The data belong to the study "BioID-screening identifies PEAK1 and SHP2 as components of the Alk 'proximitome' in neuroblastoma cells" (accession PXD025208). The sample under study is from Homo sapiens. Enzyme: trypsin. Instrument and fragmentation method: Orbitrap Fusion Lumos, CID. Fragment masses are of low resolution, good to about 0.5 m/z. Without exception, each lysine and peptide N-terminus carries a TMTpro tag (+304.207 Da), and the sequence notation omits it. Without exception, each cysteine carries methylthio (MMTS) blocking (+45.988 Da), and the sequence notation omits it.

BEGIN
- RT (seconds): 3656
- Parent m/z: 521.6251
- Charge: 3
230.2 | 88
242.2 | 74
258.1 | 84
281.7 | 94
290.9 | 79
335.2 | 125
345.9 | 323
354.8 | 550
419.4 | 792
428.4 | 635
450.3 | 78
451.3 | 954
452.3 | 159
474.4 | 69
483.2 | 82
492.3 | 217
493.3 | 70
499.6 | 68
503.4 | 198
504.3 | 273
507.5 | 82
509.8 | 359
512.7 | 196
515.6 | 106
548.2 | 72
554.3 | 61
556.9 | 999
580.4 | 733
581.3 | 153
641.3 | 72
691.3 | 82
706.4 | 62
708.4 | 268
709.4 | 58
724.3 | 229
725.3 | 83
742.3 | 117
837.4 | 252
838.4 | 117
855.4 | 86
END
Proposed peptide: FQEHHEK
P(correct): 0.95
Other contenders: -
Calculated monoisotopic mass: 1561.8498 Da; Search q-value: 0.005; Species: Homo sapiens; Order taken from the database: F1-E6
Peak assignments: y1 +K (451.3), b3-H2O (691.3), b5-H2O 2+ or y5-H2O 2+ (483.2), y5 2+ or b5 2+ (492.3), y2 or b2 (580.4), precursor-H2O 3+ (515.6)